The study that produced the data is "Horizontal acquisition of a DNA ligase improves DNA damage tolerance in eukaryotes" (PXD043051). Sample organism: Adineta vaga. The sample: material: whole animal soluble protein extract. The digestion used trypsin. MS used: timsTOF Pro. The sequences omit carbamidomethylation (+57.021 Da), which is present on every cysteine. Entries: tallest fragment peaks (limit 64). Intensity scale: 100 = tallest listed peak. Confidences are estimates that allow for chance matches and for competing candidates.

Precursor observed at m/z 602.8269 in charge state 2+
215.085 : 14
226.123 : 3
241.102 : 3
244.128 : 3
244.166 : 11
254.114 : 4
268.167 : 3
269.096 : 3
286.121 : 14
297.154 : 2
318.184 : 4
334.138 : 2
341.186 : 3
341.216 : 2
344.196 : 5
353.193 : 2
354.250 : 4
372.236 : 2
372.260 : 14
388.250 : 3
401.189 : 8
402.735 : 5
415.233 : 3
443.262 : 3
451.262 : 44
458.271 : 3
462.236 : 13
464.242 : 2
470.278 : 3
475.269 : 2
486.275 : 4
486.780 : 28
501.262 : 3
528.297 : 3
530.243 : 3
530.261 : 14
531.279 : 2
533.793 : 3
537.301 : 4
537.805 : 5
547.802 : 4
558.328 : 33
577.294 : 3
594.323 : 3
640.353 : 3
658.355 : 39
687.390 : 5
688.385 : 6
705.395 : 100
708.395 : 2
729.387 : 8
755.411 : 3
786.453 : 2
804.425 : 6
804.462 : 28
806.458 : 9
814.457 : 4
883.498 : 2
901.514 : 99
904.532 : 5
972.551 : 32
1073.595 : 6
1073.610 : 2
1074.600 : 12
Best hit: MTAPVFADKPK
Confidence: very high
Lower-ranked matches: none close
Modifications: none; Matched intensity: 81%; Backbone bonds with an ion: 8 of 10; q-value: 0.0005; Observed mass: 1203.639 Da; Order taken from the database: A7-D8, P10-K11
Marked peaks: 244.17 is y(2), 372.26 is y(3), 558.33 is y(5), 705.40 is y(6), 804.46 is y(7), 402.74 is y(7)^2, 901.51 is y(8), 451.26 is y(8)^2, 972.55 is y(9), 486.78 is y(9)^2, 1073.60 is y(10), 537.30 is y(10)^2, 401.19 is b(4), 354.25 is y(3)-H2O, 687.39 is y(6)-H2O, 344.20 is y(6)-H2O^2, 786.45 is y(7)-H2O, 883.50 is y(8)-H2O, 528.30 is y(10)-H2O^2, 215.09 is b(2)-H2O, 286.12 is b(3)-H2O, 244.13 is int DK, 268.17 is int APV, 318.18 is int VFA, 334.14 is int FAD, 415.23 is int APVF, 462.24 is int FADK, 530.26 is int PVFAD, 658.36 is int PVFADK, 537.81 is y(10)^2 13C